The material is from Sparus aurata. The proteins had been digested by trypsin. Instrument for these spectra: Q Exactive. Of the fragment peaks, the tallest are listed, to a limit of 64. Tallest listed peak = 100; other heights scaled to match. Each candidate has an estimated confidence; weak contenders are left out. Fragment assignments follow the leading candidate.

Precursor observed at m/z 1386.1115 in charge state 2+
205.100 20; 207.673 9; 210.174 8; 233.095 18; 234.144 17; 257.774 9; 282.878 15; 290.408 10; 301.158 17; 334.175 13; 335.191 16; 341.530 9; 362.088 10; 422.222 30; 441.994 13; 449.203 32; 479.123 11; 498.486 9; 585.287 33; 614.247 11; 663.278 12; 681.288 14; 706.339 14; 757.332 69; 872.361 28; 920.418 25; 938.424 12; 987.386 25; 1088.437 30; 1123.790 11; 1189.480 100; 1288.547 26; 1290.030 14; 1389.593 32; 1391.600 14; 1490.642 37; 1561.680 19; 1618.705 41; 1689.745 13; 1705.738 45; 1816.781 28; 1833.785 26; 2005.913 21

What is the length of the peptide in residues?
The peptide is 27 residues long.

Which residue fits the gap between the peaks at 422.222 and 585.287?
The distance between the peaks is 163.065, which fits the residue mass of tyrosine (Y), 163.063.

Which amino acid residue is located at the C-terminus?
Lysine, i.e. K.

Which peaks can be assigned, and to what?
234.144 y2 | 335.191 y3 | 422.222 y4 | 585.287 y5 | 757.332 y7 | 872.361 y8 | 987.386 y9 | 1088.437 y10 | 1189.480 y11 | 1288.547 y12 | 1389.593 y13 | 1490.642 y14 | 1561.680 y15 | 1618.705 y16 | 1705.738 y17 | 1833.785 y18 | 233.095 b2 | 681.288 b6 | 938.424 b9 | 663.278 b6-H2O | 920.418 b9-H2O | 205.100 a2 | 334.175 int YGL | 449.203 int YGLD

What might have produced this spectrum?
TMYGLDSGIQSGATTVTTDDGDYSTSK
P(correct): 0.99
Not ruled out: none close

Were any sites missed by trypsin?
None present.

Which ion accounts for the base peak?
The ion at m/z 1189.480 is y11, corresponding to the last 11 residues (TTDDGDYSTSK), charge 1+.

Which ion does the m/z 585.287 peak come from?
The peak at m/z 585.287 is the ion y5, which here means the last 5 residues (YSTSK), charge 1+.

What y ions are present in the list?
y2, y3, y4, y5, y7, y8, y9, y10, y11, y12, y13, y14, y15, y16, y17 and y18.